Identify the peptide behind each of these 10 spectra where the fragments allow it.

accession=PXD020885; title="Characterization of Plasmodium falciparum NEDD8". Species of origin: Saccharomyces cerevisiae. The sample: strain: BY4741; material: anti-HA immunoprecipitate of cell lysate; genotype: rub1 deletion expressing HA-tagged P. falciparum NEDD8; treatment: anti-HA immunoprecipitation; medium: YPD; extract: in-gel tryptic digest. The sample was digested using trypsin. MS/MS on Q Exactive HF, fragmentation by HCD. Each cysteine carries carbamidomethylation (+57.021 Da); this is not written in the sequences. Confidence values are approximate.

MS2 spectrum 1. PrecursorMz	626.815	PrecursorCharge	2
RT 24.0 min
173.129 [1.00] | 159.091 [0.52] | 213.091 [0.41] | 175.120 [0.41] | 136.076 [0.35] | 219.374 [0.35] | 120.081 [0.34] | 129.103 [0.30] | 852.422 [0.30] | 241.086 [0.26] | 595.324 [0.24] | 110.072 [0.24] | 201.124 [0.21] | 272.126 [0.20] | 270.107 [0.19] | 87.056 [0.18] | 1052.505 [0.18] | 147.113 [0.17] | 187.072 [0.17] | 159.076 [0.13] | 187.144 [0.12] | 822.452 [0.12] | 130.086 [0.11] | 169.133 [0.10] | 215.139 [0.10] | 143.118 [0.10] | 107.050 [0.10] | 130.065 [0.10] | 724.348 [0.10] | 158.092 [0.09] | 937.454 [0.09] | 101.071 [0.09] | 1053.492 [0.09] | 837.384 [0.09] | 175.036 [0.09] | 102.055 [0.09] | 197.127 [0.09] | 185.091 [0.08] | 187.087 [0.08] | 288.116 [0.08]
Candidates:
1) SIDDNIGLYSR [90%]
Intensity explained: 35%
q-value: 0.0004
Annotated peaks:
173.129 [1.00] a2 | 159.091 [0.52] n/a | 213.091 [0.41] n/a | 175.120 [0.41] y1 | 136.076 [0.35] imm(Y) | 219.374 [0.35] n/a | 120.081 [0.34] n/a | 129.103 [0.30] n/a | 852.422 [0.30] n/a | 241.086 [0.26] n/a | 595.324 [0.24] y5 | 110.072 [0.24] n/a | 201.124 [0.21] b2 | 272.126 [0.20] n/a | 270.107 [0.19] n/a | 87.056 [0.18] imm(N) | 1052.505 [0.18] y9 | 147.113 [0.17] n/a | 187.072 [0.17] n/a | 159.076 [0.13] n/a | 187.144 [0.12] n/a | 822.452 [0.12] y7 | 130.086 [0.11] n/a | 169.133 [0.10] n/a | 215.139 [0.10] n/a | 143.118 [0.10] n/a | 107.050 [0.10] n/a | 130.065 [0.10] n/a | 724.348 [0.10] n/a | 158.092 [0.09] y1-NH3 | 937.454 [0.09] n/a | 101.071 [0.09] n/a | 1053.492 [0.09] n/a | 837.384 [0.09] n/a | 175.036 [0.09] n/a | 102.055 [0.09] n/a | 197.127 [0.09] n/a | 185.091 [0.08] n/a | 187.087 [0.08] n/a | 288.116 [0.08] n/a

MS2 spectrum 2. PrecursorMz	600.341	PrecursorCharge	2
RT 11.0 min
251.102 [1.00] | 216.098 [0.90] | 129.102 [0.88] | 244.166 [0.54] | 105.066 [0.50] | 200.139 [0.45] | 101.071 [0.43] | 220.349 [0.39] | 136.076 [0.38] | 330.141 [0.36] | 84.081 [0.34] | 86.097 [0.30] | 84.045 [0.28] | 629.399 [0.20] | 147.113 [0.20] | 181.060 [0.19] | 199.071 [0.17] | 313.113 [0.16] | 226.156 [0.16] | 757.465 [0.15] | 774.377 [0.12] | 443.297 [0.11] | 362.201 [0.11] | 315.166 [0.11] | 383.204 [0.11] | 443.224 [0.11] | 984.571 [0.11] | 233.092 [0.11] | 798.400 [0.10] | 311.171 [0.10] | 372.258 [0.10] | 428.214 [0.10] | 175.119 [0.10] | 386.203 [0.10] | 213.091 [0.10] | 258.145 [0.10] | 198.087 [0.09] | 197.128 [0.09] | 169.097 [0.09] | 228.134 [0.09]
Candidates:
1) SQNIQSVAKPK [99%]
Intensity explained: 56%
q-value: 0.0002
Annotated peaks:
251.102 [1.00] n/a | 216.098 [0.90] b2 | 129.102 [0.88] y1-H2O | 244.166 [0.54] y2 | 105.066 [0.50] n/a | 200.139 [0.45] n/a | 101.071 [0.43] imm(Q) | 220.349 [0.39] n/a | 136.076 [0.38] n/a | 330.141 [0.36] b3 | 84.081 [0.34] imm(K-NH3) | 86.097 [0.30] imm(L/I) | 84.045 [0.28] imm(Q-NH3) | 629.399 [0.20] y6 | 147.113 [0.20] y1 | 181.060 [0.19] n/a | 199.071 [0.17] b2-NH3 | 313.113 [0.16] b3-NH3 | 226.156 [0.16] y2-H2O | 757.465 [0.15] n/a | 774.377 [0.12] n/a | 443.297 [0.11] y4 | 362.201 [0.11] n/a | 315.166 [0.11] int QSV | 383.204 [0.11] n/a | 443.224 [0.11] b4 | 984.571 [0.11] n/a | 233.092 [0.11] n/a | 798.400 [0.10] n/a | 311.171 [0.10] n/a | 372.258 [0.10] y3 | 428.214 [0.10] n/a | 175.119 [0.10] n/a | 386.203 [0.10] int QSVA | 213.091 [0.10] n/a | 258.145 [0.10] int SVA | 198.087 [0.09] b2-H2O | 197.128 [0.09] n/a | 169.097 [0.09] n/a | 228.134 [0.09] n/a

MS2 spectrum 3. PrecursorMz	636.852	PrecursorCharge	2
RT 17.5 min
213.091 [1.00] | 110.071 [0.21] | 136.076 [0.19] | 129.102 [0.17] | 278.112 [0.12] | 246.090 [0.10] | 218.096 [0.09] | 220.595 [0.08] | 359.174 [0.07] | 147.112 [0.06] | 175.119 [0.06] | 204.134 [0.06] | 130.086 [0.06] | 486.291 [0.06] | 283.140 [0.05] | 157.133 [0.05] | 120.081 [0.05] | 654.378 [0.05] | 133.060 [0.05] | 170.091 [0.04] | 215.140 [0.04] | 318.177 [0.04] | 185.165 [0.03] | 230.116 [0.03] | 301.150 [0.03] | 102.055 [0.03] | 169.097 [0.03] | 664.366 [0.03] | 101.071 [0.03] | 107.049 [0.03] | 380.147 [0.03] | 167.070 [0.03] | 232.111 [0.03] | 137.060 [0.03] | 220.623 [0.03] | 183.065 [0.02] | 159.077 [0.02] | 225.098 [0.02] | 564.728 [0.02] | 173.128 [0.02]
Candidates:
1) LVHSEYLINGK [90%]
Intensity explained: 29%
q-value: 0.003
Annotated peaks:
213.091 [1.00] n/a | 110.071 [0.21] imm(H) | 136.076 [0.19] imm(Y) | 129.102 [0.17] y1-H2O | 278.112 [0.12] n/a | 246.090 [0.10] n/a | 218.096 [0.09] n/a | 220.595 [0.08] n/a | 359.174 [0.07] n/a | 147.112 [0.06] y1 | 175.119 [0.06] n/a | 204.134 [0.06] y2 | 130.086 [0.06] y1-NH3 | 486.291 [0.06] n/a | 283.140 [0.05] n/a | 157.133 [0.05] n/a | 120.081 [0.05] n/a | 654.378 [0.05] n/a | 133.060 [0.05] n/a | 170.091 [0.04] n/a | 215.140 [0.04] n/a | 318.177 [0.04] y3 | 185.165 [0.03] a2 | 230.116 [0.03] n/a | 301.150 [0.03] y3-NH3 | 102.055 [0.03] imm(E) | 169.097 [0.03] n/a | 664.366 [0.03] n/a | 101.071 [0.03] n/a | 107.049 [0.03] n/a | 380.147 [0.03] int SEY | 167.070 [0.03] n/a | 232.111 [0.03] n/a | 137.060 [0.03] n/a | 220.623 [0.03] n/a | 183.065 [0.02] n/a | 159.077 [0.02] n/a | 225.098 [0.02] n/a | 564.728 [0.02] n/a | 173.128 [0.02] n/a

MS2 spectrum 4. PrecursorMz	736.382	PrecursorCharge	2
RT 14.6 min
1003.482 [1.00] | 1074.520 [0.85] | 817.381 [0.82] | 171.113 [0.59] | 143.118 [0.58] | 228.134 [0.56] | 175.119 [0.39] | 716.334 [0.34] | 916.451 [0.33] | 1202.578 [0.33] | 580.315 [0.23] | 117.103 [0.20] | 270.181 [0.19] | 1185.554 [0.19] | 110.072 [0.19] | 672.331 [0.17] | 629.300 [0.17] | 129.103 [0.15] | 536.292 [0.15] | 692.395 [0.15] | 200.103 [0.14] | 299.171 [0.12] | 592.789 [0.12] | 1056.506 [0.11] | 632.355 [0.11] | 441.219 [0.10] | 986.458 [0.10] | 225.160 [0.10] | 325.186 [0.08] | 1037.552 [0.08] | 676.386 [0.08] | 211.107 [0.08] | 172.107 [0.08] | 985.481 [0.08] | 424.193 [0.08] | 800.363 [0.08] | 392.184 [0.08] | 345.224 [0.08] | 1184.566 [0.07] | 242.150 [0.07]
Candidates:
1) GIVQASVTSSTHER [99%]
Intensity explained: 79%
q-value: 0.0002
Annotated peaks:
1003.482 [1.00] y9 | 1074.520 [0.85] y10 | 817.381 [0.82] y7 | 171.113 [0.59] b2 | 143.118 [0.58] a2 | 228.134 [0.56] int VQ | 175.119 [0.39] y1 | 716.334 [0.34] y6 | 916.451 [0.33] y8 | 1202.578 [0.33] y11 | 580.315 [0.23] n/a | 117.103 [0.20] n/a | 270.181 [0.19] b3 | 1185.554 [0.19] y11-NH3 | 110.072 [0.19] imm(H) | 672.331 [0.17] n/a | 629.300 [0.17] y5 | 129.103 [0.15] n/a | 536.292 [0.15] n/a | 692.395 [0.15] n/a | 200.103 [0.14] int QA | 299.171 [0.12] int VQA | 592.789 [0.12] y11-H2O 2+ | 1056.506 [0.11] y10-H2O | 632.355 [0.11] n/a | 441.219 [0.10] y3 | 986.458 [0.10] y9-NH3 | 225.160 [0.10] n/a | 325.186 [0.08] n/a | 1037.552 [0.08] n/a | 676.386 [0.08] n/a | 211.107 [0.08] n/a | 172.107 [0.08] int QA-CO | 985.481 [0.08] n/a | 424.193 [0.08] y3-NH3 | 800.363 [0.08] n/a | 392.184 [0.08] n/a | 345.224 [0.08] n/a | 1184.566 [0.07] y11-H2O | 242.150 [0.07] n/a

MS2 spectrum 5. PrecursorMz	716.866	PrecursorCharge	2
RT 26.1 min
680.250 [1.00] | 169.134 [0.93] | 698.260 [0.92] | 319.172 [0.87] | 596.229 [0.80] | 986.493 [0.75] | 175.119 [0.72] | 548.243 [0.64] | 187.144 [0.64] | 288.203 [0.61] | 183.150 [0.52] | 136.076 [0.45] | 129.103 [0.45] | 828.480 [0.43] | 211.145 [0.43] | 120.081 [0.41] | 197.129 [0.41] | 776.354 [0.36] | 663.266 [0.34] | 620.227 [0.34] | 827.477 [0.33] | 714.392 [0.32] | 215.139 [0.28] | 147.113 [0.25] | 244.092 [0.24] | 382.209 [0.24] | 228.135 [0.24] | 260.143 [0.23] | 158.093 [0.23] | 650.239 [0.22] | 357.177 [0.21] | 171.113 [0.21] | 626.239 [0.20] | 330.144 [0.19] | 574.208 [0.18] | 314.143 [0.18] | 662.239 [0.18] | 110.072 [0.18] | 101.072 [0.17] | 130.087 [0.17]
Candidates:
1) TLNELLAAEDTDK [60%]
Annotated peaks:
680.250 [1.00] n/a | 169.134 [0.93] n/a | 698.260 [0.92] n/a | 319.172 [0.87] n/a | 596.229 [0.80] n/a | 986.493 [0.75] n/a | 175.119 [0.72] n/a | 548.243 [0.64] n/a | 187.144 [0.64] a2 | 288.203 [0.61] n/a | 183.150 [0.52] n/a | 136.076 [0.45] n/a | 129.103 [0.45] y1-H2O | 828.480 [0.43] n/a | 211.145 [0.43] n/a | 120.081 [0.41] n/a | 197.129 [0.41] b2-H2O | 776.354 [0.36] n/a | 663.266 [0.34] n/a | 620.227 [0.34] n/a | 827.477 [0.33] n/a | 714.392 [0.32] n/a | 215.139 [0.28] b2 | 147.113 [0.25] y1 | 244.092 [0.24] n/a | 382.209 [0.24] n/a | 228.135 [0.24] n/a | 260.143 [0.23] n/a | 158.093 [0.23] n/a | 650.239 [0.22] n/a | 357.177 [0.21] n/a | 171.113 [0.21] n/a | 626.239 [0.20] n/a | 330.144 [0.19] n/a | 574.208 [0.18] n/a | 314.143 [0.18] n/a | 662.239 [0.18] n/a | 110.072 [0.18] n/a | 101.072 [0.17] n/a | 130.087 [0.17] y1-NH3

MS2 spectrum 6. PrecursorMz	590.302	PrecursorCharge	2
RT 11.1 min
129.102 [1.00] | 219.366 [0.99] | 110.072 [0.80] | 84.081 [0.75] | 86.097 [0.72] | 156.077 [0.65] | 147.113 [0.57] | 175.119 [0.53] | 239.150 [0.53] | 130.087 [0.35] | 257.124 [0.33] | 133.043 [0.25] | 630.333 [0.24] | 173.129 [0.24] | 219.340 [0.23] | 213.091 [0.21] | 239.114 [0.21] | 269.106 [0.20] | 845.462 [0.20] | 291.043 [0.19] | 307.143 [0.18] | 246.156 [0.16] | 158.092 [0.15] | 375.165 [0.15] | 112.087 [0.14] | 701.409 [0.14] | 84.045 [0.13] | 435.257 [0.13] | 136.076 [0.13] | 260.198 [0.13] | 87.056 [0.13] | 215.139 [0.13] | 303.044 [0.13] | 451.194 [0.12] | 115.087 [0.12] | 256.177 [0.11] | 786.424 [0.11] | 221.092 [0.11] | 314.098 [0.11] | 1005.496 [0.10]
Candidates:
1) VRPYNVGSCK [99%]
Intensity explained: 39%
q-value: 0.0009
Annotated peaks:
129.102 [1.00] y1-H2O | 219.366 [0.99] n/a | 110.072 [0.80] n/a | 84.081 [0.75] imm(K-NH3) | 86.097 [0.72] n/a | 156.077 [0.65] n/a | 147.113 [0.57] y1 | 175.119 [0.53] n/a | 239.150 [0.53] b2-NH3 | 130.087 [0.35] y1-NH3 | 257.124 [0.33] n/a | 133.043 [0.25] imm(C(cam)) | 630.333 [0.24] b5 | 173.129 [0.24] n/a | 219.340 [0.23] n/a | 213.091 [0.21] n/a | 239.114 [0.21] n/a | 269.106 [0.20] n/a | 845.462 [0.20] n/a | 291.043 [0.19] n/a | 307.143 [0.18] y2 | 246.156 [0.16] n/a | 158.092 [0.15] n/a | 375.165 [0.15] n/a | 112.087 [0.14] imm(R-NH3) | 701.409 [0.14] n/a | 84.045 [0.13] n/a | 435.257 [0.13] n/a | 136.076 [0.13] imm(Y) | 260.198 [0.13] n/a | 87.056 [0.13] imm(N) | 215.139 [0.13] n/a | 303.044 [0.13] n/a | 451.194 [0.12] y4 | 115.087 [0.12] n/a | 256.177 [0.11] b2 | 786.424 [0.11] b7 | 221.092 [0.11] n/a | 314.098 [0.11] n/a | 1005.496 [0.10] n/a

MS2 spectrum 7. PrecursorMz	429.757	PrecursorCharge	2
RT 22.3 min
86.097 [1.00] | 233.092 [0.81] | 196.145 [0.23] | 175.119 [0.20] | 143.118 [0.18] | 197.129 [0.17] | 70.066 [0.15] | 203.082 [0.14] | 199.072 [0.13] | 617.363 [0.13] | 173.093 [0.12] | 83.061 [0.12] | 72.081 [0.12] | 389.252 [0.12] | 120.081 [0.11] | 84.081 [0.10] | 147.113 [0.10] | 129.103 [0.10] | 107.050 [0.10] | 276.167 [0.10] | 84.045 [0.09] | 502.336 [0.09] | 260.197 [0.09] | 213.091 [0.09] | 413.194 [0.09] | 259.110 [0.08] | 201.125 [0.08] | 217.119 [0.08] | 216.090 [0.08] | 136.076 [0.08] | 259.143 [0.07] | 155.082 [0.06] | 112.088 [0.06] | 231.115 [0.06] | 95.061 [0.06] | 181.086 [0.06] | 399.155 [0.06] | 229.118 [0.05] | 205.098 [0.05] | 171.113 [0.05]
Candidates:
1) QLDLLTR [99%]
Intensity explained: 33%
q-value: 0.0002
Annotated peaks:
86.097 [1.00] imm(L/I) | 233.092 [0.81] n/a | 196.145 [0.23] n/a | 175.119 [0.20] y1 | 143.118 [0.18] n/a | 197.129 [0.17] n/a | 70.066 [0.15] n/a | 203.082 [0.14] n/a | 199.072 [0.13] n/a | 617.363 [0.13] y5 | 173.093 [0.12] n/a | 83.061 [0.12] n/a | 72.081 [0.12] n/a | 389.252 [0.12] y3 | 120.081 [0.11] n/a | 84.081 [0.10] n/a | 147.113 [0.10] n/a | 129.103 [0.10] n/a | 107.050 [0.10] n/a | 276.167 [0.10] y2 | 84.045 [0.09] imm(Q-NH3) | 502.336 [0.09] y4 | 260.197 [0.09] n/a | 213.091 [0.09] n/a | 413.194 [0.09] n/a | 259.110 [0.08] n/a | 201.125 [0.08] n/a | 217.119 [0.08] n/a | 216.090 [0.08] n/a | 136.076 [0.08] n/a | 259.143 [0.07] y2-NH3 | 155.082 [0.06] n/a | 112.088 [0.06] imm(R-NH3) | 231.115 [0.06] n/a | 95.061 [0.06] n/a | 181.086 [0.06] n/a | 399.155 [0.06] n/a | 229.118 [0.05] n/a | 205.098 [0.05] n/a | 171.113 [0.05] n/a

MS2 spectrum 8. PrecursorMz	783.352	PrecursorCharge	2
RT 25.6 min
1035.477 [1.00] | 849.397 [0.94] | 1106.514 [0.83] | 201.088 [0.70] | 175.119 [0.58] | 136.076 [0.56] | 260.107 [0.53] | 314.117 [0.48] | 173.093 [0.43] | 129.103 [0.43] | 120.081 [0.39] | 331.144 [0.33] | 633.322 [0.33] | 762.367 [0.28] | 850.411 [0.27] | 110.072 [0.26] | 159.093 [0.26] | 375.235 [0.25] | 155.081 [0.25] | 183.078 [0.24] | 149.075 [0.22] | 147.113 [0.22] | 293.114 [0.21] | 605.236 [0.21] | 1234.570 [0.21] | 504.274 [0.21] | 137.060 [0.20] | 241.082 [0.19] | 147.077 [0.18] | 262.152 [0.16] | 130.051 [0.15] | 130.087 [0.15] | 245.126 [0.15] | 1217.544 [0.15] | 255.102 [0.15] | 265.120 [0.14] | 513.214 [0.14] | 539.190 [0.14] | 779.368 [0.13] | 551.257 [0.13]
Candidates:
1) EAMQAWSEEELSR [99%]
Intensity explained: 64%
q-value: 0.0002
Annotated peaks:
1035.477 [1.00] y8 | 849.397 [0.94] y7 | 1106.514 [0.83] y9 | 201.088 [0.70] b2 | 175.119 [0.58] y1 | 136.076 [0.56] n/a | 260.107 [0.53] int MQ | 314.117 [0.48] b3-H2O | 173.093 [0.43] a2 | 129.103 [0.43] n/a | 120.081 [0.39] n/a | 331.144 [0.33] int AMQ | 633.322 [0.33] y5 | 762.367 [0.28] y6 | 850.411 [0.27] n/a | 110.072 [0.26] n/a | 159.093 [0.26] imm(W) | 375.235 [0.25] y3 | 155.081 [0.25] n/a | 183.078 [0.24] b2-H2O | 149.075 [0.22] n/a | 147.113 [0.22] n/a | 293.114 [0.21] n/a | 605.236 [0.21] n/a | 1234.570 [0.21] y10 | 504.274 [0.21] y4 | 137.060 [0.20] n/a | 241.082 [0.19] n/a | 147.077 [0.18] n/a | 262.152 [0.16] y2 | 130.051 [0.15] n/a | 130.087 [0.15] n/a | 245.126 [0.15] y2-NH3 | 1217.544 [0.15] y10-NH3 | 255.102 [0.15] n/a | 265.120 [0.14] n/a | 513.214 [0.14] b5-H2O | 539.190 [0.14] n/a | 779.368 [0.13] n/a | 551.257 [0.13] n/a

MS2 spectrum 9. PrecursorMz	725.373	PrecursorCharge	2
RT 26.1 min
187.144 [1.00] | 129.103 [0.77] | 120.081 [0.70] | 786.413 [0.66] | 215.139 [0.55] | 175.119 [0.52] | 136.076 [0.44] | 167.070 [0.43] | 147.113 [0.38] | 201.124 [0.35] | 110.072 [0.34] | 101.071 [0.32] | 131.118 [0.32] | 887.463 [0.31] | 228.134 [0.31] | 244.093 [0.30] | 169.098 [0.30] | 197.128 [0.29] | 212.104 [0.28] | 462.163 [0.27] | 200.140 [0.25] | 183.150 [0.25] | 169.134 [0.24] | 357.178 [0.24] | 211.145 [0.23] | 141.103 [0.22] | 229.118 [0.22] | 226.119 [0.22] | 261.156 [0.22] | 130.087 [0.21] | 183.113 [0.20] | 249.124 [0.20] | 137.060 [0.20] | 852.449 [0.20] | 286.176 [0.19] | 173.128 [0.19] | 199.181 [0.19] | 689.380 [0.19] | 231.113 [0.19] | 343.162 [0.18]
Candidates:
1) LCNPIYVQDLSK [90%]
Intensity explained: 19%
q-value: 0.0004
Annotated peaks:
187.144 [1.00] n/a | 129.103 [0.77] y1-H2O | 120.081 [0.70] n/a | 786.413 [0.66] n/a | 215.139 [0.55] n/a | 175.119 [0.52] n/a | 136.076 [0.44] imm(Y) | 167.070 [0.43] n/a | 147.113 [0.38] y1 | 201.124 [0.35] n/a | 110.072 [0.34] n/a | 101.071 [0.32] imm(Q) | 131.118 [0.32] n/a | 887.463 [0.31] n/a | 228.134 [0.31] n/a | 244.093 [0.30] n/a | 169.098 [0.30] n/a | 197.128 [0.29] n/a | 212.104 [0.28] n/a | 462.163 [0.27] n/a | 200.140 [0.25] n/a | 183.150 [0.25] n/a | 169.134 [0.24] n/a | 357.178 [0.24] n/a | 211.145 [0.23] n/a | 141.103 [0.22] n/a | 229.118 [0.22] n/a | 226.119 [0.22] n/a | 261.156 [0.22] n/a | 130.087 [0.21] y1-NH3 | 183.113 [0.20] n/a | 249.124 [0.20] n/a | 137.060 [0.20] n/a | 852.449 [0.20] y7 | 286.176 [0.19] n/a | 173.128 [0.19] n/a | 199.181 [0.19] n/a | 689.380 [0.19] y6 | 231.113 [0.19] n/a | 343.162 [0.18] n/a

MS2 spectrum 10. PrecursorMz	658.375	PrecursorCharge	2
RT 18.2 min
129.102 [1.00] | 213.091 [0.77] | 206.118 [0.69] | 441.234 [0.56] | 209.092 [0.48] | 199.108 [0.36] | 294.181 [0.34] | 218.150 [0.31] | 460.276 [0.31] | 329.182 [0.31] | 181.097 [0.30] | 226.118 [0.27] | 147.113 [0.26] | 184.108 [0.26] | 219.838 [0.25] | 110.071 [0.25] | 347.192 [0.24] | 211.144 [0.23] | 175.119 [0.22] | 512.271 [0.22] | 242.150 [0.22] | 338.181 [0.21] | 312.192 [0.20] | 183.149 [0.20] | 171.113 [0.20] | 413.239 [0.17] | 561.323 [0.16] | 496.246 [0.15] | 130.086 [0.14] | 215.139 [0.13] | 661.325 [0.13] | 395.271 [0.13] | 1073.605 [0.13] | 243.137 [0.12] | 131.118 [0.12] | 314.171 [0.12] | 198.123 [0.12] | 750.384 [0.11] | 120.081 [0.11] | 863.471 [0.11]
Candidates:
1) NKPLIAVNMTSK [90%]
Intensity explained: 20%
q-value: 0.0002
Annotated peaks:
129.102 [1.00] y1-H2O | 213.091 [0.77] n/a | 206.118 [0.69] n/a | 441.234 [0.56] n/a | 209.092 [0.48] n/a | 199.108 [0.36] n/a | 294.181 [0.34] n/a | 218.150 [0.31] n/a | 460.276 [0.31] n/a | 329.182 [0.31] n/a | 181.097 [0.30] n/a | 226.118 [0.27] b2-NH3 | 147.113 [0.26] y1 | 184.108 [0.26] n/a | 219.838 [0.25] n/a | 110.071 [0.25] n/a | 347.192 [0.24] n/a | 211.144 [0.23] n/a | 175.119 [0.22] n/a | 512.271 [0.22] n/a | 242.150 [0.22] n/a | 338.181 [0.21] n/a | 312.192 [0.20] n/a | 183.149 [0.20] n/a | 171.113 [0.20] n/a | 413.239 [0.17] n/a | 561.323 [0.16] n/a | 496.246 [0.15] n/a | 130.086 [0.14] y1-NH3 | 215.139 [0.13] n/a | 661.325 [0.13] y6-H2O | 395.271 [0.13] n/a | 1073.605 [0.13] y10 | 243.137 [0.12] n/a | 131.118 [0.12] n/a | 314.171 [0.12] n/a | 198.123 [0.12] n/a | 750.384 [0.11] y7 | 120.081 [0.11] n/a | 863.471 [0.11] y8